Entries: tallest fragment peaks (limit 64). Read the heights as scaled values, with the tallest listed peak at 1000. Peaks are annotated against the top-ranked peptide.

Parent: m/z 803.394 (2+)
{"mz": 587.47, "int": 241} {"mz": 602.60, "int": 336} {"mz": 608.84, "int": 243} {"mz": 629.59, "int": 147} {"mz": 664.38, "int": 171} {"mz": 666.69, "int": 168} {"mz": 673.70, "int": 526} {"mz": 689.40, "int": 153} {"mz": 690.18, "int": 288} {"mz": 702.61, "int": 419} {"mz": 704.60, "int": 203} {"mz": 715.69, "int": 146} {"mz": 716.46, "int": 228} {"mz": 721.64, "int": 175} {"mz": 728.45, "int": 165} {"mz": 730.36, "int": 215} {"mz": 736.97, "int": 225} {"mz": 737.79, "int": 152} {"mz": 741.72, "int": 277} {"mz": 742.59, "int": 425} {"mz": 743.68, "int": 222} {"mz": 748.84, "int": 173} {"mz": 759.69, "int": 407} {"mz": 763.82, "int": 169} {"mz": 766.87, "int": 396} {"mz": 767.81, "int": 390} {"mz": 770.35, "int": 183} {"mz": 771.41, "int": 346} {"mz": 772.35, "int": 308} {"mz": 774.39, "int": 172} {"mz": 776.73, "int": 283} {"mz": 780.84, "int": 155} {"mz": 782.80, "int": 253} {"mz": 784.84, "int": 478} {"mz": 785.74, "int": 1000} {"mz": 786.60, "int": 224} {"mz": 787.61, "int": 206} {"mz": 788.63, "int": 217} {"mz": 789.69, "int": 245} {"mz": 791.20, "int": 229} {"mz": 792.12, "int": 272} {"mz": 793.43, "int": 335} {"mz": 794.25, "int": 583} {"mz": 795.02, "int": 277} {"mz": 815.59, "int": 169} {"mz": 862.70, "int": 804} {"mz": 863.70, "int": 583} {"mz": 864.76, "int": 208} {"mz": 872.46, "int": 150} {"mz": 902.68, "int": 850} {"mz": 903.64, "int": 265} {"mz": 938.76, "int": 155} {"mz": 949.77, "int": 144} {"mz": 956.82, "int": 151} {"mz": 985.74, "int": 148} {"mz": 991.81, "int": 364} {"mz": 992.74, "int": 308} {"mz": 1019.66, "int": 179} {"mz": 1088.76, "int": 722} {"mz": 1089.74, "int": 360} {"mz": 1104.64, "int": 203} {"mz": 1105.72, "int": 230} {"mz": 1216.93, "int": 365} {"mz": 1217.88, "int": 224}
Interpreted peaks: 587.47 (y(4)), 702.61 (y(5)), 815.59 (y(6)), 902.68 (y(7)), 1088.76 (y(8)), 1216.93 (y(10)), 673.70 (y(11)^2), 730.36 (y(12)^2), 704.60 (b(6)), 1019.66 (b(9)), 794.25 (prec-H2O^2), 903.64 (y(7)+i), 1089.74 (y(8)+i), 1217.88 (y(10)+i)
Candidates:
1. FLEGAWSIDQHFR (secure)
Chemical formula: C75H104N20O20; Monoisotopic mass: 1604.7736 Da; Precursor neutral mass: 1604.773 Da; Order taken from the database: G4-A5, Q10-R13

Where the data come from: Sample species: Selaginella moellendorffii. Experimental condition: run type: fraction series; material: green tissue; extract: native protein extract, size exclusion chromatography; fraction: SEC fraction 20. Peptides were produced with trypsin as the protease. Recorded on Orbitrap Fusion Lumos. Low-resolution MS/MS; allow 0.5 m/z on fragment masses.